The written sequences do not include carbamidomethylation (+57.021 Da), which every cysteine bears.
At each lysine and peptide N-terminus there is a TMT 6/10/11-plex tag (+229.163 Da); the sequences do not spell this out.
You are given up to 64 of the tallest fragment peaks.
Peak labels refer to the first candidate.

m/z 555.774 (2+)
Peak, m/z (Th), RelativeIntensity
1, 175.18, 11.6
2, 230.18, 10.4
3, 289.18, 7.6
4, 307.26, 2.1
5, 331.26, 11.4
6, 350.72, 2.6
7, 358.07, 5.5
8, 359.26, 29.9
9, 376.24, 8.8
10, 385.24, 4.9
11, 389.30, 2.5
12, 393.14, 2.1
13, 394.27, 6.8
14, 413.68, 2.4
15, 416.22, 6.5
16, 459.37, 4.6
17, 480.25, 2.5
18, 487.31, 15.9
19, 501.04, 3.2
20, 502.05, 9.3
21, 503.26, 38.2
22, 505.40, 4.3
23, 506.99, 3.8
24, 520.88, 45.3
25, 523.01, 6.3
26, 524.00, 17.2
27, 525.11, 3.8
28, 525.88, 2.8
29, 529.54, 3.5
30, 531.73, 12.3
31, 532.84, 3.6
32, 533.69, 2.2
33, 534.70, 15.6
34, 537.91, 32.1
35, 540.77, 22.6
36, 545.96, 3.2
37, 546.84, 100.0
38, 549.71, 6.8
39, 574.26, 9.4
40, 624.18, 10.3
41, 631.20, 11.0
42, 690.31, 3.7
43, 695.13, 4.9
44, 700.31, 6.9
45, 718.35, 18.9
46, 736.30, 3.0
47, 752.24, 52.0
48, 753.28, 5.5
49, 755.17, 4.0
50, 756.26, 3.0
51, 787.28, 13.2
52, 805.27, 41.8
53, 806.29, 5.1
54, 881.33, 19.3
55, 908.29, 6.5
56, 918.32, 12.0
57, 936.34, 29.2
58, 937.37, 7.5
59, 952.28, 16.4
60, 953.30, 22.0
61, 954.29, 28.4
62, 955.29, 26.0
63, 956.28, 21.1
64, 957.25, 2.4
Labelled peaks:
y1: 175.18
y2-17: 289.18
a1: 331.26
b1: 359.26
y3: 393.14
b2: 416.22
a3: 459.37
y4: 480.25
b3: 487.31
precursor-18^2: 546.84
b4: 574.26
y6: 624.18
b5: 631.20
a6: 690.31
y7: 695.13
b6-18: 700.31
b6: 718.35
y8: 752.24
y8 iso1: 753.28
b7-18: 787.28
b7: 805.27
b7 iso1: 806.29
b8-18: 918.32
b8: 936.34
b8 iso1: 937.37
Interpretation: EGASGSSMR [0.99]
Calculated monoisotopic mass: 1109.5338 Da
Share of listed intensity explained: 49%
Bond coverage: 8 of 8
Species: Mus musculus
Order taken from the database: none

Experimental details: The sample is from Mus musculus. Peptides were generated by digestion with trypsin. Peptide fragmentation: CID. Fragment tolerance: 0.5 m/z.